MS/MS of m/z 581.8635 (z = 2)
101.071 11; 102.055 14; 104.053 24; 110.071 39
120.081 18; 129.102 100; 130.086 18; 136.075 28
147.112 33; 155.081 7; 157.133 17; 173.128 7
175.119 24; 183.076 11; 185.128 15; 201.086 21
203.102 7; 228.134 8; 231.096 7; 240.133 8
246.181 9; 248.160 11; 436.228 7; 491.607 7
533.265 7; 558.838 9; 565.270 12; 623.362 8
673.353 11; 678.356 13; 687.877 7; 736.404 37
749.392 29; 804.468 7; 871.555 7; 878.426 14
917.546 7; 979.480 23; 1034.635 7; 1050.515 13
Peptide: KYQGLTILVK (confident)
Mods: none
Elemental formula: C55H95N13O14
Mass error: +0.3 ppm
Intensity explained: 36%
Observed mass: 1161.712 Da
Specificity: one end was not made by the enzyme
Residues the ladder does not order: Q3-I7
Ion assignments:
101.071 11 [imm Q]; 102.055 14 [unassigned]; 104.053 24 [unassigned]; 110.071 39 [unassigned]
120.081 18 [unassigned]; 129.102 100 [y1-18]; 130.086 18 [y1-17]; 136.075 28 [imm Y]
147.112 33 [y1]; 155.081 7 [unassigned]; 157.133 17 [unassigned]; 173.128 7 [unassigned]
175.119 24 [unassigned]; 183.076 11 [unassigned]; 185.128 15 [unassigned]; 201.086 21 [unassigned]
203.102 7 [unassigned]; 228.134 8 [unassigned]; 231.096 7 [unassigned]; 240.133 8 [unassigned]
246.181 9 [y2]; 248.160 11 [unassigned]; 436.228 7 [unassigned]; 491.607 7 [unassigned]
533.265 7 [unassigned]; 558.838 9 [unassigned]; 565.270 12 [unassigned]; 623.362 8 [unassigned]
673.353 11 [b6-18]; 678.356 13 [unassigned]; 687.877 7 [unassigned]; 736.404 37 [unassigned]
749.392 29 [unassigned]; 804.468 7 [b7]; 871.555 7 [y8]; 878.426 14 [unassigned]
917.546 7 [b8]; 979.480 23 [unassigned]; 1034.635 7 [y9]; 1050.515 13 [unassigned]

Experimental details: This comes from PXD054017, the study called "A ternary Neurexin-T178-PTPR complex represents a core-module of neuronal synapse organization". Species listed for the study: Mus musculus and Rattus norvegicus. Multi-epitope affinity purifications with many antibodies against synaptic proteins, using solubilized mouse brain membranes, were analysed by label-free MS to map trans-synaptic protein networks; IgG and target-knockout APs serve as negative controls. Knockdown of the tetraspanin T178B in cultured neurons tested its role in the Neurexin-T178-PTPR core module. Sample conditions: material: brain membrane fraction; treatment: none (input membranes); method: Q Exactive HF-X, HCD top25. Peptides were generated by digestion with trypsin. These are HCD spectra.